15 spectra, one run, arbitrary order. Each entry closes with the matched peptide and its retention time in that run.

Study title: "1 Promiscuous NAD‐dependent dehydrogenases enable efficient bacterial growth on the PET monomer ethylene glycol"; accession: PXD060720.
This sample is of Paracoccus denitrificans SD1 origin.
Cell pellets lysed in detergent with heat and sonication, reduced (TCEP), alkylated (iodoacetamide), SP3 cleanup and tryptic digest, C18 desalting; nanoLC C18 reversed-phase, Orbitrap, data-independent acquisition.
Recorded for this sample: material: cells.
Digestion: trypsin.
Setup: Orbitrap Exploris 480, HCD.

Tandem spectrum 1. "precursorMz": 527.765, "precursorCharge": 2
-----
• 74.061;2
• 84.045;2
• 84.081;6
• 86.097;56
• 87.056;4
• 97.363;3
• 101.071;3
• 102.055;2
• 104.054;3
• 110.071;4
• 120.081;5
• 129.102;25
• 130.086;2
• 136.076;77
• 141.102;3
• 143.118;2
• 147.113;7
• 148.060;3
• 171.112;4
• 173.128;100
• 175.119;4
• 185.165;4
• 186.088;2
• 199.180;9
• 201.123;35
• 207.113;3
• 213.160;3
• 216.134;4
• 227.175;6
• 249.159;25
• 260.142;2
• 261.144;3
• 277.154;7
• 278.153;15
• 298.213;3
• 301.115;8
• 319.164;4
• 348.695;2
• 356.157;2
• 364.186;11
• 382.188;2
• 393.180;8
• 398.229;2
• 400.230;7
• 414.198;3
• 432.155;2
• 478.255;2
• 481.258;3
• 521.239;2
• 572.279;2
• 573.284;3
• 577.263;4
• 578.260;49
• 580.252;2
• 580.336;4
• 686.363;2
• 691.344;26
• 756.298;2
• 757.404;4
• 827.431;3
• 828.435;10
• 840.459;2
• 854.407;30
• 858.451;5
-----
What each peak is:
m/z 84.045: imm(Q-NH3)
m/z 84.081: imm(K-NH3)
m/z 86.097: imm(L/I)
m/z 101.071: imm(Q)
m/z 104.054: imm(M)
m/z 129.102: y1-H2O+
m/z 130.086: y1-NH3+
m/z 136.076: imm(Y)
m/z 143.118: IG-CO internal
m/z 147.113: y1+
m/z 171.112: IG internal
m/z 173.128: a2+
m/z 186.088: GQ internal
m/z 201.123: b2+
m/z 249.159: LY-CO internal
m/z 260.142: y2-H2O+
m/z 277.154: LY internal
m/z 278.153: y2+
m/z 301.115: GQD internal
m/z 364.186: b3+
m/z 393.180: y3+
m/z 414.198: IGQD internal
m/z 432.155: GQDM internal
m/z 521.239: y4+
m/z 578.260: y5+
m/z 691.344: y6+
m/z 854.407: y7+
Leading candidate: SLYIGQDMK [confident]
Recorded at 39.2 min

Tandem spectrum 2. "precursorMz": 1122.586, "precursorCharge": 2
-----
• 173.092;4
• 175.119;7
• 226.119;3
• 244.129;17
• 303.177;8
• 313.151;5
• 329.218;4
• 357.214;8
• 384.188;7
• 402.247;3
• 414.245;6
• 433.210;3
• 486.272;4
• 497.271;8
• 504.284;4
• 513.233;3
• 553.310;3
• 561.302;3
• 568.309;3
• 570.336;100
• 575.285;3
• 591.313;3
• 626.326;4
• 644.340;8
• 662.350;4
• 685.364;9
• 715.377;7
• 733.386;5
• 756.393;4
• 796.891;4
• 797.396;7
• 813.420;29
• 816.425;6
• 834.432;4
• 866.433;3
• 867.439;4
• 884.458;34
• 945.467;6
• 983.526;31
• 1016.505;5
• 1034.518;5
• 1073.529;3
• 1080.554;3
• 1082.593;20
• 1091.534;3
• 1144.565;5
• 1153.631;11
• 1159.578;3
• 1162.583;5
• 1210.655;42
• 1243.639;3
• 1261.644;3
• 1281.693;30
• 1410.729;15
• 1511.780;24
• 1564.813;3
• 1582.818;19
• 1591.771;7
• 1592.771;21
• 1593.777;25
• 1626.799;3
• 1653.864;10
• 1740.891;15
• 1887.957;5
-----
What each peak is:
m/z 173.092: b2+
m/z 175.119: y1+
m/z 226.119: b3-H2O+
m/z 244.129: b3+
m/z 303.177: y2+
m/z 329.218: a4+
m/z 357.214: b4+
m/z 402.247: y3+
m/z 486.272: b5-H2O+
m/z 504.284: b5+
m/z 553.310: y5-NH3+
m/z 568.309: y12-H2O++
m/z 570.336: y5+
m/z 591.313: b6+
m/z 644.340: b7-H2O+
m/z 662.350: b7+
m/z 685.364: y6+
m/z 715.377: b8-H2O+
m/z 733.386: b8+
m/z 756.393: y7+
m/z 813.420: y8+
m/z 816.425: b9-H2O+
m/z 834.432: b9+
m/z 867.439: y9-NH3+
m/z 884.458: y9+
m/z 945.467: b10-H2O+
m/z 983.526: y10+
m/z 1016.505: b11-H2O+
m/z 1034.518: b11+
m/z 1073.529: b12-H2O+
m/z 1082.593: y11+
m/z 1091.534: b12+
m/z 1144.565: b13-H2O+
m/z 1153.631: y12+
m/z 1162.583: b13+
m/z 1210.655: y13+
m/z 1243.639: b14-H2O+
m/z 1261.644: b14+
m/z 1281.693: y14+
m/z 1410.729: y15+
m/z 1511.780: y16+
m/z 1564.813: y17-H2O+
m/z 1582.818: y17+
m/z 1653.864: y18+
m/z 1740.891: y19+
m/z 1887.957: y20+
Leading candidate: TAALFSAATEAGAVVAGADPAVQR [confident]
Recorded at 86.3 min

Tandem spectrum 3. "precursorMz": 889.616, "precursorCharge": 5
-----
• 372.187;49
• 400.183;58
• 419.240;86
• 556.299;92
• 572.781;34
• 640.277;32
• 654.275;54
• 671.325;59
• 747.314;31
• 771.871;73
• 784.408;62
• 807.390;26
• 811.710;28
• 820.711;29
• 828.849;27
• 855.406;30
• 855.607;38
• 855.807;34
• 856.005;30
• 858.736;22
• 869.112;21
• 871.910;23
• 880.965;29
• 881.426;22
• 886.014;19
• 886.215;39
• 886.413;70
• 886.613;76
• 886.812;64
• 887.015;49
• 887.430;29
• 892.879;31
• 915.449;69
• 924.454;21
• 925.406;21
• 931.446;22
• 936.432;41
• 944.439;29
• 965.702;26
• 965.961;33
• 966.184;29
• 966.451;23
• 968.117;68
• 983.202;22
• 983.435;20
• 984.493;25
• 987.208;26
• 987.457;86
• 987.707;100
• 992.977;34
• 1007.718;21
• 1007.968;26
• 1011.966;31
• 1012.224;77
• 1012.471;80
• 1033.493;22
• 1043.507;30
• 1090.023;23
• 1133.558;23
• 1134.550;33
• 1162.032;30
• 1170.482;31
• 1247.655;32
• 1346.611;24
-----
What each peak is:
m/z 372.187: a4+
m/z 400.183: b4+
m/z 419.240: y3+
m/z 556.299: y4+
m/z 572.781: y9++
m/z 654.275: b12++
m/z 671.325: y5+
m/z 747.314: b13++
m/z 771.871: y13++
m/z 784.408: y6+
m/z 807.390: y14++
m/z 820.711: b22+++
m/z 828.849: b14++
m/z 871.910: y15++
m/z 886.014: precursor-H2O^5
m/z 886.215: precursor-NH3^5
m/z 886.413: precursor-NH3^5 isotope
m/z 886.613: precursor-NH3^5 2nd isotope
m/z 886.812: precursor-NH3^5 3rd isotope
m/z 892.879: b15++
m/z 915.449: y7+
m/z 925.406: b9+
m/z 936.432: y16++
m/z 944.439: b25+++
m/z 968.117: b26+++
m/z 992.977: y17++
m/z 1033.493: b28+++
m/z 1043.507: y8+
m/z 1090.023: y19++
m/z 1162.032: b21++
m/z 1170.482: b11+
m/z 1346.611: y11+
Leading candidate: GDNIVSHSDNMHWYQGPTLLGHLEEAPVSDTQMLDHPFR [confident]
Recorded at 88.5 min

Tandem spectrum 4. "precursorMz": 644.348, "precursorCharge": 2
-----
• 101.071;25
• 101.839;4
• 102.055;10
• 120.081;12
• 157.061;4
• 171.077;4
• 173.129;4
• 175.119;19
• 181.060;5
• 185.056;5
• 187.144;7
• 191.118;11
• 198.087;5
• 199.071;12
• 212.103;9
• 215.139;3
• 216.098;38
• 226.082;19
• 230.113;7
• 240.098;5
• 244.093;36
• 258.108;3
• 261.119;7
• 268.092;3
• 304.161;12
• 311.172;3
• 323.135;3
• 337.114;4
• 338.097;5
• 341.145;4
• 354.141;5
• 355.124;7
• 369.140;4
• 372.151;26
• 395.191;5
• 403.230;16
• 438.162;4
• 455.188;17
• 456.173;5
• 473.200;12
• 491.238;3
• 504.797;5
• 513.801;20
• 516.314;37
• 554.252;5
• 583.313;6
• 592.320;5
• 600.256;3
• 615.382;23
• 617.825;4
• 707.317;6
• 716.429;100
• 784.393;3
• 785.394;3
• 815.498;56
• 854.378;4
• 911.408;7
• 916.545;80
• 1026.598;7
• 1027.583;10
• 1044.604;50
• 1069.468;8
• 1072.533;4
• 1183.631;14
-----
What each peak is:
m/z 101.071: imm(Q)
m/z 102.055: imm(E)
m/z 175.119: y1+
m/z 212.103: QT-H2O internal
m/z 216.098: a2+
m/z 226.082: b2-H2O+
m/z 230.113: QT internal
m/z 240.098: EQ-H2O internal
m/z 244.093: b2+
m/z 258.108: EQ internal
m/z 304.161: y2+
m/z 354.141: b3-H2O+
m/z 355.124: b3-NH3+
m/z 372.151: b3+
m/z 403.230: y3+
m/z 455.188: b4-H2O+
m/z 456.173: b4-NH3+
m/z 473.200: b4+
m/z 513.801: y9-H2O++
m/z 516.314: y4+
m/z 554.252: b5-H2O+
m/z 615.382: y5+
m/z 716.429: y6+
m/z 815.498: y7+
m/z 916.545: y8+
m/z 1026.598: y9-H2O+
m/z 1027.583: y9-NH3+
m/z 1044.604: y9+
Leading candidate: NEQTVTVLVER [confident]
Recorded at 41.7 min

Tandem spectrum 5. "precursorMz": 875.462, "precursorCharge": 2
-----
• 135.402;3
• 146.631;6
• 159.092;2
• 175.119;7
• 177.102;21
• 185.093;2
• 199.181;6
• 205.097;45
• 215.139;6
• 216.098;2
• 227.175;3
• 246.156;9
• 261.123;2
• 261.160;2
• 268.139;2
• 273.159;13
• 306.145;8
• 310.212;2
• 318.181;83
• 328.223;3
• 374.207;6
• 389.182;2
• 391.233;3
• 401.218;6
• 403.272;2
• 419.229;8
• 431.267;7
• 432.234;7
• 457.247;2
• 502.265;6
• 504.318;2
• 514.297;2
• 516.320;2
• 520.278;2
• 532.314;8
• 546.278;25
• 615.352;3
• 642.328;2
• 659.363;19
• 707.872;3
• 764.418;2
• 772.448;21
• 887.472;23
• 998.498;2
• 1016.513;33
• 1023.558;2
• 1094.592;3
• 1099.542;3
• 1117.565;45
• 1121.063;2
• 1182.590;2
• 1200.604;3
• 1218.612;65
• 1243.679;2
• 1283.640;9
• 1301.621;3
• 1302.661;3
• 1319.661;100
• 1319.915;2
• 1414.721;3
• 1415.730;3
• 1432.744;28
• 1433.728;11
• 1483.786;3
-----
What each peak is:
m/z 159.092: imm(W)
m/z 175.119: y1+
m/z 177.102: a2+
m/z 199.181: LL-CO internal
m/z 205.097: b2+
m/z 215.139: LT internal
m/z 227.175: LL internal
m/z 246.156: y2+
m/z 261.160: FL internal
m/z 310.212: LLT-H2O internal
m/z 318.181: b3+
m/z 328.223: LLT internal
m/z 403.272: a4+
m/z 431.267: b4+
m/z 432.234: y3+
m/z 504.318: a5+
m/z 514.297: b5-H2O+
m/z 532.314: b5+
m/z 546.278: y4+
m/z 615.352: b6-H2O+
m/z 659.363: y5+
m/z 707.872: y12-H2O++
m/z 764.418: y13-H2O++
m/z 772.448: y6+
m/z 887.472: y7+
m/z 998.498: y8-H2O+
m/z 1016.513: y8+
m/z 1117.565: y9+
m/z 1200.604: y10-H2O+
m/z 1218.612: y10+
m/z 1319.661: y11+
m/z 1414.721: y12-H2O+
m/z 1415.730: y12-NH3+
m/z 1432.744: y12+
Leading candidate: GFLLTTTEDIINWAR [confident]
Recorded at 111.2 min

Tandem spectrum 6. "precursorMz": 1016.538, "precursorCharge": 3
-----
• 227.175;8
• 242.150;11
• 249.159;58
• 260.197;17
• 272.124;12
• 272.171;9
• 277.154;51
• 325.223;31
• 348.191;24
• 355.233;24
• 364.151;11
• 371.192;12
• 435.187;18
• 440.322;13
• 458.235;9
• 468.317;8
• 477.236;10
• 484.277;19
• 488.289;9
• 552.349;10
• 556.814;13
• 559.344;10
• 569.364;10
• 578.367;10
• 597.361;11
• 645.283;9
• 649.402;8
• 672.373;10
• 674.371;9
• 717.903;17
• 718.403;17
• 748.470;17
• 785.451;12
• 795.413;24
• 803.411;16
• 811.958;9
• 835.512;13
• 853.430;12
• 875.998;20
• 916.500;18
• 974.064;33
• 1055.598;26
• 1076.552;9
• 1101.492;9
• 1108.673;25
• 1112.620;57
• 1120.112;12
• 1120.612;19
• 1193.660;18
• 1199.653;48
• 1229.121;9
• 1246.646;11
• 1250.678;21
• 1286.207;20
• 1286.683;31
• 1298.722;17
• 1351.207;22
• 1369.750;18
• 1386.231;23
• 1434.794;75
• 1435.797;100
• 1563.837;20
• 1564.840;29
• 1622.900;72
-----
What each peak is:
m/z 249.159: a2+
m/z 260.197: y2+
m/z 272.124: AEA internal
m/z 277.154: b2+
m/z 325.223: PVK internal
m/z 348.191: b3+
m/z 364.151: YAE internal
m/z 435.187: YAEA internal
m/z 477.236: b4+
m/z 488.289: YPVK internal
m/z 556.814: y10++
m/z 559.344: y5+
m/z 578.367: PVKPGV internal
m/z 645.283: b6-NH3+
m/z 674.371: y6+
m/z 803.411: y7+
m/z 811.958: y16++
m/z 875.998: y17++
m/z 916.500: y8+
m/z 974.064: y19++
m/z 1055.598: y20++
m/z 1101.492: b9+
m/z 1112.620: y10+
m/z 1120.112: y21++
m/z 1120.612: y21++ isotope
m/z 1193.660: y22++
m/z 1199.653: y11+
m/z 1250.678: y23++
m/z 1286.207: y24++
m/z 1298.722: y12+
m/z 1369.750: y13+
m/z 1386.231: y26++
m/z 1622.900: y16+
Leading candidate: IYAEANFEYPVKPGVAVSPVIEDIADLK [confident]
Recorded at 99.2 min

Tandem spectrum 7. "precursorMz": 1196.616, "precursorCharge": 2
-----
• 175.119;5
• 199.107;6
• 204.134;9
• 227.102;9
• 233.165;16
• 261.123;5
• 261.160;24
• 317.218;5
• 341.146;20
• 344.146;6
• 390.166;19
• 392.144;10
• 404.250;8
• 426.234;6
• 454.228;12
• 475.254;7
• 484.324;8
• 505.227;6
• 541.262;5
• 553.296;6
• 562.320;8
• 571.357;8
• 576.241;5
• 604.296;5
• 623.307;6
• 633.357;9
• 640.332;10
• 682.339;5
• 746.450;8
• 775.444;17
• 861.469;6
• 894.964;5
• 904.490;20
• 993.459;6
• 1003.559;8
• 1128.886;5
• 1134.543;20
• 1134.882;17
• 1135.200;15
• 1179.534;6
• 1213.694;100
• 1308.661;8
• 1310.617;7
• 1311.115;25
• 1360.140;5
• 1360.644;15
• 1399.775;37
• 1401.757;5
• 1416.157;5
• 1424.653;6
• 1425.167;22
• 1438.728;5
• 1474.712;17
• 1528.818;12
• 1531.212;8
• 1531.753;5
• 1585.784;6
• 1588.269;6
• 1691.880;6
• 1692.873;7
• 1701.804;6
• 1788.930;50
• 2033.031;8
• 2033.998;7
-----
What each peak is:
m/z 175.119: y1+
m/z 199.107: EP-CO internal
m/z 227.102: EP internal
m/z 233.165: a2+
m/z 261.123: PY internal
m/z 261.160: b2+
m/z 344.146: VDE internal
m/z 390.166: EPY internal
m/z 475.254: b4+
m/z 484.324: y4+
m/z 571.357: y5+
m/z 576.241: PYEW internal
m/z 604.296: b5+
m/z 775.444: y7+
m/z 894.964: y15++
m/z 904.490: y8+
m/z 993.459: b8+
m/z 1003.559: y9+
m/z 1179.534: b9+
m/z 1213.694: y11+
m/z 1399.775: y12+
m/z 1528.818: y13+
m/z 1691.880: y14+
m/z 1692.873: y14+ isotope
m/z 1788.930: y15+
Leading candidate: FLVDEPYEWPLVEGFSPLVR [confident]
Recorded at 113.8 min

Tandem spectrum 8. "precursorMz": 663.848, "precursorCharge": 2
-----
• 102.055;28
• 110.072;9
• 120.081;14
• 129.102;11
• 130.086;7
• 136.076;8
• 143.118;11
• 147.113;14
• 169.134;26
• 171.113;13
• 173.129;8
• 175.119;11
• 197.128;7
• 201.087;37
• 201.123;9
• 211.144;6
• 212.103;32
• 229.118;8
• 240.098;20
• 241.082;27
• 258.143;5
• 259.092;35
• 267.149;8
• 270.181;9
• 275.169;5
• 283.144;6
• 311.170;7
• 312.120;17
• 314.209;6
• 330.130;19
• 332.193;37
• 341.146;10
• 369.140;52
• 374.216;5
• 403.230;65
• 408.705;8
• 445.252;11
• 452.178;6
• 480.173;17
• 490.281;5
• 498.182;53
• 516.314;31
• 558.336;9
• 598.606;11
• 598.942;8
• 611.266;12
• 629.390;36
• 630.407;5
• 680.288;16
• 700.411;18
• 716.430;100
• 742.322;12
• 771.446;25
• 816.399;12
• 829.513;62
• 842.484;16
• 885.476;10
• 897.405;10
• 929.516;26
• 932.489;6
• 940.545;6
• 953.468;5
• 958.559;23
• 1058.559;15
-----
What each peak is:
m/z 102.055: imm(E)
m/z 129.102: y1-H2O+
m/z 130.086: y1-NH3+
m/z 147.113: y1+
m/z 173.129: LS-CO internal
m/z 201.087: AE internal
m/z 201.123: LS internal
m/z 212.103: a3+
m/z 240.098: b3+
m/z 241.082: EE-H2O internal
m/z 258.143: y2-NH3+
m/z 259.092: EE internal
m/z 275.169: y2+
m/z 312.120: AEE-H2O internal
m/z 314.209: LSL internal
m/z 330.130: AEE internal
m/z 332.193: y3+
m/z 341.146: a4+
m/z 369.140: b4+
m/z 403.230: y4+
m/z 480.173: b5-H2O+
m/z 498.182: b5+
m/z 516.314: y5+
m/z 611.266: b6+
m/z 680.288: b7-H2O+
m/z 716.430: y7+
m/z 829.513: y8+
m/z 940.545: y9-H2O+
m/z 958.559: y9+
Leading candidate: [-17.0265]-QGAEELSLIAGQK [confident]
Recorded at 67.3 min

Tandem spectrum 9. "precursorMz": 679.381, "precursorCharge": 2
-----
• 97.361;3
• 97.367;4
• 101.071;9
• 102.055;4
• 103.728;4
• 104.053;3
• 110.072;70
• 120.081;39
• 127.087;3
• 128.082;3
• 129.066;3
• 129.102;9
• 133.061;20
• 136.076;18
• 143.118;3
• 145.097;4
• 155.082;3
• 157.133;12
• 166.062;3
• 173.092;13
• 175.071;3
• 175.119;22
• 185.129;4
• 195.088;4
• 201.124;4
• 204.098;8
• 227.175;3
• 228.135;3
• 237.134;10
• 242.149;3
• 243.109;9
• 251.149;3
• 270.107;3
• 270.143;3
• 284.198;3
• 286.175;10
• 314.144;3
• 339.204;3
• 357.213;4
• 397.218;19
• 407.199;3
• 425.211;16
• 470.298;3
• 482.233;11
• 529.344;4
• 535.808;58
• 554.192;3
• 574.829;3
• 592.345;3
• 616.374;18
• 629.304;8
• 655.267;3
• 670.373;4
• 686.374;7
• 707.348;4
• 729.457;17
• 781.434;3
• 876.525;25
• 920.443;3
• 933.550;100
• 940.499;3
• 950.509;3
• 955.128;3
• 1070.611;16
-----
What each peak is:
m/z 110.072: imm(H)
m/z 120.081: imm(F)
m/z 157.133: LA-CO internal
m/z 175.071: b2+
m/z 175.119: y1+
m/z 185.129: LA internal
m/z 195.088: HG internal
m/z 201.124: SL internal
m/z 227.175: LL internal
m/z 251.149: LH internal
m/z 270.143: b3-H2O+
m/z 284.198: GLL internal
m/z 397.218: a4+
m/z 407.199: b4-H2O+
m/z 425.211: b4+
m/z 482.233: b5+
m/z 529.344: y5+
m/z 535.808: y10++
m/z 592.345: y11++
m/z 616.374: y6+
m/z 629.304: b6+
m/z 670.373: precursor-H2O++
m/z 729.457: y7+
m/z 876.525: y8+
m/z 933.550: y9+
m/z 1070.611: y10+
Leading candidate: SSLHGFISGLLAR [confident]
Recorded at 81.9 min

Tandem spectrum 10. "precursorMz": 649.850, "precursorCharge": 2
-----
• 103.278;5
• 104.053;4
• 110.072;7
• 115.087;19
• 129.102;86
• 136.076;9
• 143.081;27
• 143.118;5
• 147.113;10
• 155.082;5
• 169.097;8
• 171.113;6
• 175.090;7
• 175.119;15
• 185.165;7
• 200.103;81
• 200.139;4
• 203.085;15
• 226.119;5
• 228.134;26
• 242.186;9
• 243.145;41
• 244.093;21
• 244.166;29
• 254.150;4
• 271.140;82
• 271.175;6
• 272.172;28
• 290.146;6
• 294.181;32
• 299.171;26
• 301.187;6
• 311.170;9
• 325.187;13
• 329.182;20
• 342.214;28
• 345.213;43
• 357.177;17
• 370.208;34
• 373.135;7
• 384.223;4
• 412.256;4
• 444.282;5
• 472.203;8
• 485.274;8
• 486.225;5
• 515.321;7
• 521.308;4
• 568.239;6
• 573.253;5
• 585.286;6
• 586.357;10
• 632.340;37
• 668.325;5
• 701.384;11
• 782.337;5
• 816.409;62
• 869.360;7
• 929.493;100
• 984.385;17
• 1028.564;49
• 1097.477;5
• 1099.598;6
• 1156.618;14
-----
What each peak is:
m/z 115.087: a2+
m/z 129.102: y1-H2O+
m/z 143.081: b2+
m/z 143.118: AV-CO internal
m/z 147.113: y1+
m/z 171.113: AV internal
m/z 200.103: b3+
m/z 228.134: GAV internal
m/z 243.145: a4+
m/z 244.166: y2+
m/z 271.140: b4+
m/z 299.171: AGAV internal
m/z 342.214: a5+
m/z 345.213: y3+
m/z 357.177: DAAV internal
m/z 370.208: b5+
m/z 373.135: DDAA internal
m/z 444.282: y4+
m/z 515.321: y5+
m/z 586.357: y6+
m/z 701.384: y7+
m/z 816.409: y8+
m/z 929.493: y9+
m/z 1028.564: y10+
m/z 1099.598: y11+
m/z 1156.618: y12+
Leading candidate: AAGAVIDDAAVTPK [confident]
Recorded at 35.1 min

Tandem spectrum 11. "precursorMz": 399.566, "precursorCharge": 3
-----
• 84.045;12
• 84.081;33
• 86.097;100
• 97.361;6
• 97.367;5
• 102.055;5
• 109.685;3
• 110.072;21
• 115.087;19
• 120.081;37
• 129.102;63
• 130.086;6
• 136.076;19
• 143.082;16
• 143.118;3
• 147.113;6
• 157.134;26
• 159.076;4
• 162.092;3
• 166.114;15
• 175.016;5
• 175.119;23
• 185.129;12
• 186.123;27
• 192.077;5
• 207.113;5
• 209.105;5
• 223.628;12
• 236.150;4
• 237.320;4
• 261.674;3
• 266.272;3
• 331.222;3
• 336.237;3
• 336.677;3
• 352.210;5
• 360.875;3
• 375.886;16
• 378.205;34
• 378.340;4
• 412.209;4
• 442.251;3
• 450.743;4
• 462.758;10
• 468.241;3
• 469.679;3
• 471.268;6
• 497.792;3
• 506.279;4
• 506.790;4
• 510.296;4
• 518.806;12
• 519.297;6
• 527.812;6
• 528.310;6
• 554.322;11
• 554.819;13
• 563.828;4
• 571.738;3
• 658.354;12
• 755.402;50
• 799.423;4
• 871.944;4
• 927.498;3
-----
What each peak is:
m/z 84.045: imm(E-H2O)
m/z 86.097: imm(L/I)
m/z 102.055: imm(E)
m/z 115.087: a2+
m/z 143.082: b2+
m/z 166.114: y2++
m/z 175.119: y1+
m/z 223.628: y3++
m/z 331.222: y2+
m/z 336.677: y5++
m/z 352.210: y8+++
m/z 462.758: y7-NH3++
m/z 471.268: y7++
m/z 518.806: y8-H2O++
m/z 519.297: y8-NH3++
m/z 527.812: y8++
m/z 528.310: y8++ isotope
m/z 554.322: y9-H2O++
m/z 554.819: y9-NH3++
Leading candidate: AALLRPEDRR [confident]
Recorded at 16.4 min

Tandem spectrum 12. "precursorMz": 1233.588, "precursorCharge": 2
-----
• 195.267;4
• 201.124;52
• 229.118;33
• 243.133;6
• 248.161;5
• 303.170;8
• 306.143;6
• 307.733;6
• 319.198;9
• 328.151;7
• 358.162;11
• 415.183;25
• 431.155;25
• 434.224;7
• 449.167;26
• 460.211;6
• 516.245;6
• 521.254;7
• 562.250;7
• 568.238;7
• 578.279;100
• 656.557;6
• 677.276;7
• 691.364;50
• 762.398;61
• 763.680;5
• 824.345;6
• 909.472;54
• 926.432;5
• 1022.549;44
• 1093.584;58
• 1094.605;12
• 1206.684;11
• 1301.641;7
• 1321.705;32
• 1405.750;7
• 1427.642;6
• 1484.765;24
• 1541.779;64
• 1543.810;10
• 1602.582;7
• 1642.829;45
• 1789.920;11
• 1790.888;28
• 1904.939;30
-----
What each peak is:
m/z 201.124: a2+
m/z 229.118: b2+
m/z 243.133: IE internal
m/z 248.161: y2+
m/z 306.143: FTG internal
m/z 319.198: y3+
m/z 358.162: b3+
m/z 415.183: b4+
m/z 434.224: y4+
m/z 449.167: EGFD internal
m/z 521.254: y5+
m/z 562.250: b5+
m/z 578.279: y6+
m/z 677.276: b6+
m/z 691.364: y7+
m/z 762.398: y8+
m/z 824.345: b7+
m/z 909.472: y9+
m/z 1022.549: y10+
m/z 1093.584: y11+
m/z 1206.684: y12+
m/z 1321.705: y13+
m/z 1484.765: y14+
m/z 1541.779: y15+
m/z 1642.829: y16+
m/z 1789.920: y17+
m/z 1904.939: y18+
Leading candidate: DIEGFDFTGYDIALFAIGSDATK [confident]
Recorded at 113.9 min

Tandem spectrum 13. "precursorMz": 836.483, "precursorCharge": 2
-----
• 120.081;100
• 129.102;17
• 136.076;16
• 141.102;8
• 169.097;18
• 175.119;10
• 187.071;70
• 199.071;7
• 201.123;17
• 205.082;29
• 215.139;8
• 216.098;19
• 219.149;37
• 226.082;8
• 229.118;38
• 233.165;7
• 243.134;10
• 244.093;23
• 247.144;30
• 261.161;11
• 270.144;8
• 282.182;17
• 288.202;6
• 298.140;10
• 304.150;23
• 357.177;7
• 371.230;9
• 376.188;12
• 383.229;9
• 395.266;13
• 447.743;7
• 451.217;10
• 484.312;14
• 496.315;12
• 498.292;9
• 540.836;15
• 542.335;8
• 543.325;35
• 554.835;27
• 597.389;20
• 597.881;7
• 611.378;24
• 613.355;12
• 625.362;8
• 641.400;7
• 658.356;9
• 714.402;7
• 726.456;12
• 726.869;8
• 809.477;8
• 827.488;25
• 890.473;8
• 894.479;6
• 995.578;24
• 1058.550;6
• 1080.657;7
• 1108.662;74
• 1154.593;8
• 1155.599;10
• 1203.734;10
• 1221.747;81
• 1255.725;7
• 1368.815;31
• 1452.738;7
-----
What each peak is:
m/z 120.081: imm(F)
m/z 141.102: PA-CO internal
m/z 169.097: PA internal
m/z 187.071: y2-H2O+
m/z 201.123: VE-CO internal
m/z 205.082: y2+
m/z 215.139: EL-CO internal
m/z 219.149: FV-CO internal
m/z 229.118: VE internal
m/z 233.165: IF-CO internal
m/z 243.134: EL internal
m/z 247.144: FV internal
m/z 261.161: IF internal
m/z 270.144: TPA internal
m/z 282.182: PAL internal
m/z 304.150: y3+
m/z 371.230: b3+
m/z 376.188: FVE internal
m/z 383.229: TPAL internal
m/z 395.266: PALI internal
m/z 451.217: y4+
m/z 484.312: b4+
m/z 498.292: b9++
m/z 542.335: PALIF internal
m/z 554.835: b10++
m/z 611.378: b11++
m/z 641.400: PALIFV internal
m/z 809.477: b7-H2O+
m/z 827.488: b7+
m/z 995.578: b9+
m/z 1108.662: b10+
m/z 1203.734: b11-H2O+
m/z 1221.747: b11+
m/z 1368.815: b12+
Leading candidate: LKELLETPALIFVEG [confident]
Recorded at 102.8 min

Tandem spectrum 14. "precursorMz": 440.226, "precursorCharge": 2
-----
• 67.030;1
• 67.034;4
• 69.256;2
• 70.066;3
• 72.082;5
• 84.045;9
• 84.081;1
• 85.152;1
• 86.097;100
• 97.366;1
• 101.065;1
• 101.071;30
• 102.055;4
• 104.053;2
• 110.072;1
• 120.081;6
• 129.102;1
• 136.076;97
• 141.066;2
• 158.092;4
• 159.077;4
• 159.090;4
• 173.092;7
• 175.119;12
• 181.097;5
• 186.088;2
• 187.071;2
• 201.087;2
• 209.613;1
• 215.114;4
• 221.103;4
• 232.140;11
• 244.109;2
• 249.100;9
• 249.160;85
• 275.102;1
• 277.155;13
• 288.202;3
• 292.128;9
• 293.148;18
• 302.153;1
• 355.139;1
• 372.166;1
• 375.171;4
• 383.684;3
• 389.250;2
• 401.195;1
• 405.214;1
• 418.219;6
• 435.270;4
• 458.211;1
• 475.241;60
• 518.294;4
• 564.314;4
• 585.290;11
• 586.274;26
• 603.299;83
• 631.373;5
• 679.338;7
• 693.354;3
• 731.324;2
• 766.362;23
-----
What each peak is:
m/z 84.045: imm(Q-NH3)
m/z 86.097: imm(L/I)
m/z 101.071: imm(Q)
m/z 136.076: imm(Y)
m/z 158.092: y1-NH3+
m/z 159.090: imm(W)
m/z 175.119: y1+
m/z 186.088: QG internal
m/z 215.114: y2-NH3+
m/z 232.140: y2+
m/z 244.109: GW internal
m/z 249.160: a2+
m/z 277.155: b2+
m/z 292.128: YQ internal
m/z 302.153: y5++
m/z 372.166: QGW internal
m/z 375.171: y6-NH3++
m/z 383.684: y6++
m/z 401.195: y3-NH3+
m/z 405.214: b3+
m/z 418.219: y3+
m/z 458.211: y4-NH3+
m/z 475.241: y4+
m/z 586.274: y5-NH3+
m/z 603.299: y5+
m/z 766.362: y6+
Leading candidate: LYQGWGR [confident]
Recorded at 31.0 min

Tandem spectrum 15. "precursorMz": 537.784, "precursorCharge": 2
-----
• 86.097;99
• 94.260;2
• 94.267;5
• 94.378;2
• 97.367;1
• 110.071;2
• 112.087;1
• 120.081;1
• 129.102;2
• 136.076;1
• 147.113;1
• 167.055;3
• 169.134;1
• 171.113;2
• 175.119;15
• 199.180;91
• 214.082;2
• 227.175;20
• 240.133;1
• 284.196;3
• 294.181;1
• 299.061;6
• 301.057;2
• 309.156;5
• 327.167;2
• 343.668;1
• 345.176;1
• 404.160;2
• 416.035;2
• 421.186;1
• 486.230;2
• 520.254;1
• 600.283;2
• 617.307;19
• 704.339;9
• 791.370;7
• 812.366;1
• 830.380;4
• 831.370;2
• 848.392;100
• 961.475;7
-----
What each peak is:
m/z 86.097: imm(L/I)
m/z 112.087: imm(R-NH3)
m/z 171.113: IG internal
m/z 175.119: y1+
m/z 199.180: a2+
m/z 227.175: b2+
m/z 284.196: b3+
m/z 309.156: y5++
m/z 343.668: y6-H2O++
m/z 345.176: IGSS internal
m/z 404.160: y3-NH3+
m/z 421.186: y3+
m/z 520.254: y4+
m/z 600.283: y5-NH3+
m/z 617.307: y5+
m/z 704.339: y6+
m/z 791.370: y7+
m/z 830.380: y8-H2O+
m/z 831.370: y8-NH3+
m/z 848.392: y8+
m/z 961.475: y9+
Leading candidate: LIGSSPVMDR [confident]
Recorded at 33.0 min